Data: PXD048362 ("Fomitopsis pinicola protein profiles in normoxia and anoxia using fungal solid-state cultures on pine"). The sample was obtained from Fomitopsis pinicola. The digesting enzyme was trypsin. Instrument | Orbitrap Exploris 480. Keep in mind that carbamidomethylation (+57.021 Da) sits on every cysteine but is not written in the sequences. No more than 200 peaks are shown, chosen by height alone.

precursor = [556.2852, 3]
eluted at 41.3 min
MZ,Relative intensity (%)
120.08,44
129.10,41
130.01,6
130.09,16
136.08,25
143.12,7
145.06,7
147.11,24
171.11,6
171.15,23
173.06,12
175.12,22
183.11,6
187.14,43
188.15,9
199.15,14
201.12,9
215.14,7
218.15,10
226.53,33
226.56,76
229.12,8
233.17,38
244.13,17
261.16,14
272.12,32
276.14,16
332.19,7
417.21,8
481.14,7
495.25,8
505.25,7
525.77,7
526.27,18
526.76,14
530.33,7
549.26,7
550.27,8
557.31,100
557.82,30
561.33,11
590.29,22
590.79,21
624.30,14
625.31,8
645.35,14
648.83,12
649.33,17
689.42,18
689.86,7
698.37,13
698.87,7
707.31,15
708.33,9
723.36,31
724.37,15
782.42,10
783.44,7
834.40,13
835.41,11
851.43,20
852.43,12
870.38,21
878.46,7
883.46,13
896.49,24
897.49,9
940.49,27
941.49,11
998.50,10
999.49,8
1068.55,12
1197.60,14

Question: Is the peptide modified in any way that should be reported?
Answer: No, none.

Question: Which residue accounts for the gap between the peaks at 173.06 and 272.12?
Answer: With a residue mass of 99.07, valine (V) matches the gap of 99.06.

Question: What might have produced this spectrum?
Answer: DGVVVEQGTHDELIR
Estimated probability: 0.99

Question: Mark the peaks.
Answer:
  272.12 b3
  940.49 y8
  590.29 y10-H2O++
  175.12 y1
  590.79 y10-H2O++ isotope
  526.27 y9-NH3++
  649.33 y11++ isotope
  244.13 a3
  1197.60 y10
  645.35 y5
  526.76 y9-NH3++ isotope
  698.37 y12++
  883.46 y7
  173.06 b2
  648.83 y11++
  1068.55 y9
  941.49 y8 isotope
  782.42 y6
  698.87 y12++ isotope
  145.06 a2
  530.33 y4
  525.77 y9-H2O++
  689.86 y12-NH3++
Another precursor seems to contribute: IFQVEYANK, 2+, precursor 556.29. Ions: y1 147.11, b2 261.16, y3 332.19, y5 624.30, b7 851.43, y8 998.50